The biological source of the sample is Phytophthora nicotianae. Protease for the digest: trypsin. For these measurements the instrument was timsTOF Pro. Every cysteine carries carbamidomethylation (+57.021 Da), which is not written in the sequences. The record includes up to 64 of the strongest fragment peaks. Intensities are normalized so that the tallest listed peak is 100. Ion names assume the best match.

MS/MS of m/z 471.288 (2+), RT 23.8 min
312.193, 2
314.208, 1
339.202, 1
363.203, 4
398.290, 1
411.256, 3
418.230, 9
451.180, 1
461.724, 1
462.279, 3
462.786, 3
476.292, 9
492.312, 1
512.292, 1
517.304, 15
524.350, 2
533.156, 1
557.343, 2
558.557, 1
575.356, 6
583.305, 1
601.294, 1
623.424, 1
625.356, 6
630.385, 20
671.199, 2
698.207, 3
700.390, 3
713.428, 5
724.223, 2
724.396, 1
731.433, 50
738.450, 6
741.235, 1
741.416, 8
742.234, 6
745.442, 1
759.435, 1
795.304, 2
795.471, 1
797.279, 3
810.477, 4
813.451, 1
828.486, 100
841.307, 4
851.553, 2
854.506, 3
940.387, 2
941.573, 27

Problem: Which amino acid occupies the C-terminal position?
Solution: The residue is lysine (K).

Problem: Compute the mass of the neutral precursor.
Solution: That works out to 940.561 Da: (m/z − 1.00728) × 2.

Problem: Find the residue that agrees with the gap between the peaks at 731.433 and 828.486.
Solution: The spacing comes out at 97.053. That corresponds to proline (P), residue mass 97.053.

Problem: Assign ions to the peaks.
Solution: y8 at 828.486 | y7 at 731.433 | precursor at 941.573 | y6 at 630.385 | y5 at 517.304 | y4 at 418.230 | b7 at 738.450 | internal PTLVVD at 625.356 | y7-H2O at 713.428 | y8-H2O at 810.477 | precursor-NH3++ at 462.786 | precursor-H2O++ at 462.279 | b5 at 524.350 | b3 at 312.193 | b6 at 623.424 | internal TLV at 314.208 | b8 at 795.471

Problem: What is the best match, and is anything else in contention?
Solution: LPTLVVDGK, probability 0.99

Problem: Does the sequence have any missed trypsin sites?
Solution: Missed cleavages: none.

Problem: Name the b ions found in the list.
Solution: b3, b5, b6, b7 and b8.

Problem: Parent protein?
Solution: maleylacetoacetate isomerase (AM587_10013512, A0A0W8DWE8), residues 58 to 66 (other genes whose proteins hold it: 3).